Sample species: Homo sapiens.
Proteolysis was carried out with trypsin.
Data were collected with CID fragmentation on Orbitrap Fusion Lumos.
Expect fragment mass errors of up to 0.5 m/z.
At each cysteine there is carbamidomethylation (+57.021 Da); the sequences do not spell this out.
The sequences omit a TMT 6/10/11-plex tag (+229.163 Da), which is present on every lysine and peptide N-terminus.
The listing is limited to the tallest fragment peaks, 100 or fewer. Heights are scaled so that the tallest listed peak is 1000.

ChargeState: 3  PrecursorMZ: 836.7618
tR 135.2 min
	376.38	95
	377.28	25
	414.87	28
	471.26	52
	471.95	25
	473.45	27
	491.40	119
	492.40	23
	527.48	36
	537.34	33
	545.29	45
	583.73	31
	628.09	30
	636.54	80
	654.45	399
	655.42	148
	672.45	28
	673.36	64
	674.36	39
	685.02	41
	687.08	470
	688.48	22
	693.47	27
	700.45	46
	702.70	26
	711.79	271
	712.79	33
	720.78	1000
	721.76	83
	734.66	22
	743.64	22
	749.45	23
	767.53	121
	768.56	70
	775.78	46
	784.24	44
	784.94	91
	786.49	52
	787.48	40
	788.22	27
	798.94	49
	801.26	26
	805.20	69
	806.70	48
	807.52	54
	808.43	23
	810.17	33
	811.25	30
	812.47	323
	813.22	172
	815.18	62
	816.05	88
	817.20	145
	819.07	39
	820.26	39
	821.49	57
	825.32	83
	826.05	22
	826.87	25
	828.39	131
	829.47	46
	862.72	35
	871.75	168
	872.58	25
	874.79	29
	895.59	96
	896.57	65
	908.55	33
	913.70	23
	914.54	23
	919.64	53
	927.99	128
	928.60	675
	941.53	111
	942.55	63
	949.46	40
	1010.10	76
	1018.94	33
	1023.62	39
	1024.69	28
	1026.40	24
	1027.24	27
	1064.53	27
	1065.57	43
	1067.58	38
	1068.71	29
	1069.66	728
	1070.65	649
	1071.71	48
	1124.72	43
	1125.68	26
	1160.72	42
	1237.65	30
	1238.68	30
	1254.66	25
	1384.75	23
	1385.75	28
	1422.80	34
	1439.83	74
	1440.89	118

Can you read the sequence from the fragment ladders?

The 3+ precursor ion, m/z 836.7618, has neutral mass 2507.264 Da.

Here is the y series, read from the C-terminus and starting from water plus a proton (19.018):
y1 376.38: +357.36 = K(+229.16)
y2 491.40: +115.02 = D
y3 654.45: +163.05 = Y
y4 767.53: +113.08 = L/I
y5 895.59: +128.06 = Q
y6 1023.62: +128.03 = Q
y7 1124.72: +101.10 = T
y 1439.83: +315.11 = a gap (could be E + W, in either order)
Spacing between the final y ion and MH+: 1068.44 = residues left unassigned

From a start of one proton (1.007), the b ions read from the N-terminal end:
b2 537.34: +536.33 = a gap (could be C(+57.02) + F, or C(+57.02) + M(+15.99), after taking off the terminal +229.16, in either order)
b3 700.45: +163.11 = Y
b4 828.39: +127.94 = Q
b5 941.53: +113.14 = L/I
b6 1069.66: +128.13 = Q
b8 1237.65: +167.99 = a gap (could be A + P, in either order)
b9 1384.75: +147.10 = a mass that would fit F, or M(+15.99)

Together the steps give [536.33]YQLQ[167.99][147.10]TQQLYDK, with each open stretch written as its mass. L is written for L/I.

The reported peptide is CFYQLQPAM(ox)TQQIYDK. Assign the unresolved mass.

- (tmt)-C(cam)F: calculated 536.262, observed 536.33
- PA: calculated 168.090, observed 167.99
- M(ox): calculated 147.035, observed 147.10
Whole peptide: calculated 2507.259 Da, measured 2507.264.

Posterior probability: 99%
What each peak is: {"y1": 376.38, "y1 isotope": 377.28, "y2": 491.40, "y2 isotope": 492.40, "b2": 537.34, "y3": 654.45, "y3 isotope": 655.42, "b3": 700.45, "y10++": 720.78, "y4": 767.53, "y4 isotope": 768.56, "b4": 828.39, "b4 isotope": 829.47, "b12++": 871.75, "y5": 895.59, "y5 isotope": 896.57, "b13++": 927.99, "b5": 941.53, "b5 isotope": 942.55, "y6": 1023.62, "y6 isotope": 1024.69, "b6": 1069.66, "y7": 1124.72, "y7 isotope": 1125.68, "b8": 1237.65, "b9": 1384.75, "y10": 1439.83}